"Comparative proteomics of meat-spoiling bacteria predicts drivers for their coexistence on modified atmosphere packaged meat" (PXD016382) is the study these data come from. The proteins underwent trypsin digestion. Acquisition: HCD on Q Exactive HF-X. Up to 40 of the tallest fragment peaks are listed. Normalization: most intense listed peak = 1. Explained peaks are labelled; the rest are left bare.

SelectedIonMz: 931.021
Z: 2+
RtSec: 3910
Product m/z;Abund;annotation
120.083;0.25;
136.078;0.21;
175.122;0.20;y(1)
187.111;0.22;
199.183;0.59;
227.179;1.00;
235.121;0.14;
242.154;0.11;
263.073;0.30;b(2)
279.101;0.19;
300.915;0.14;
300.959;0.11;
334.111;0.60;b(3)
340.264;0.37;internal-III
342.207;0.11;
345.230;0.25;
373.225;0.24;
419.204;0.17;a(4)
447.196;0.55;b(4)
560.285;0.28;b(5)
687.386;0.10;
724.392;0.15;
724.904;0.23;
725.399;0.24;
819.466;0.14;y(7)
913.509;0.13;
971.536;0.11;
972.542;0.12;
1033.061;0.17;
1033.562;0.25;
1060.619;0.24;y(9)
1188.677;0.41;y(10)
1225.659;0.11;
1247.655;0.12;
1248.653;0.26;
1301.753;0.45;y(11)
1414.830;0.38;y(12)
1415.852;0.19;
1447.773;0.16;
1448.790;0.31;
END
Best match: M(+15.99)DAIIIQQLTSELTLR
Certainty: 99%
PTMs: oxidation on M1
Molecular formula: C80H141N21O27S
Intensity explained: 40%
Cleavages seen: 8 of 15
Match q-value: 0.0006
From protein: RNA helicase transcriptional accessory protein (tex, A0A1D2LP95)
Location: 1-16
Protein's organism: Brochothrix thermosphacta
Observed mass: 1860.027 Da
Order taken from the database: M1-D2, Q8-L9, T10-L15